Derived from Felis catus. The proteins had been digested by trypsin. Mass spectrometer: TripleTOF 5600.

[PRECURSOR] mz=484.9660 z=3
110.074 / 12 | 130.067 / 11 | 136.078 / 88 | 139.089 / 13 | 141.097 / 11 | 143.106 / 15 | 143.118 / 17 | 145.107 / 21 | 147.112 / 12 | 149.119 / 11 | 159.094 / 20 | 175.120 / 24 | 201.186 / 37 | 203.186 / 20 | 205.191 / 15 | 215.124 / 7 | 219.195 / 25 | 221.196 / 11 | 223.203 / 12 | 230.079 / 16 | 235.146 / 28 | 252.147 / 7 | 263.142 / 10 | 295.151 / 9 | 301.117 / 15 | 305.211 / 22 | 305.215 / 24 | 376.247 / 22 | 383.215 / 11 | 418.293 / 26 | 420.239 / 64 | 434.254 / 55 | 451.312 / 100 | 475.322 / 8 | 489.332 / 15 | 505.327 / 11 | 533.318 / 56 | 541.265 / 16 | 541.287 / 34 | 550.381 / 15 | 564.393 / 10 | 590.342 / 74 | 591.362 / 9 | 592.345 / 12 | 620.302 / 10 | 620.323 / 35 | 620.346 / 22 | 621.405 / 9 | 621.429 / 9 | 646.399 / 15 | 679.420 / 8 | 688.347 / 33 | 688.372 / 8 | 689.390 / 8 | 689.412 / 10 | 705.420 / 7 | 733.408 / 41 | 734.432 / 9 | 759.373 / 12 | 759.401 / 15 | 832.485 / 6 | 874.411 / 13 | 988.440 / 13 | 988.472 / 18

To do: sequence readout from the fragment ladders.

For the precursor at m/z 484.9660 in charge state 3+, the neutral mass is 1451.876 Da.

Reading from the C-terminal end, the y series starts at water plus a proton (19.018):
y1 451.312: +432.294 = K(+304.21)
y2 550.381: +99.069 = V
y3 621.429: +71.048 = A
Difference between MH+ and the last y ion: 831.45 = a stretch of undetermined residues

b series, read from the N-terminus, starting from a proton (1.007):
b1 434.254: +433.247 = E with the terminal +304.21
b2 620.346: +186.092 = W
b4 832.485: +212.139 = possibly L/I + V (order not shown)
Interval from the last b ion to the full peptide (MH+ less H2O): 602.39 = a stretch of undetermined residues

From these steps alone: [iTRAQ8plex]-EW[gap 212.139]AVK[iTRAQ8plex].

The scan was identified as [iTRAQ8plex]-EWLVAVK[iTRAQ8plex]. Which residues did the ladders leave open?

212.139: LV, 212.152 by calculation
The whole peptide comes to 1451.896 Da, against 1451.876 measured.

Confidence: high
Fragment matches: [(159.094, "imm W"), (305.211, "intact tag"), (434.254, "b1"), (451.312, "y1"), (550.381, "y2"), (592.345, "a2"), (620.346, "b2"), (621.429, "y3"), (705.420, "a3"), (733.408, "b3"), (832.485, "b4")]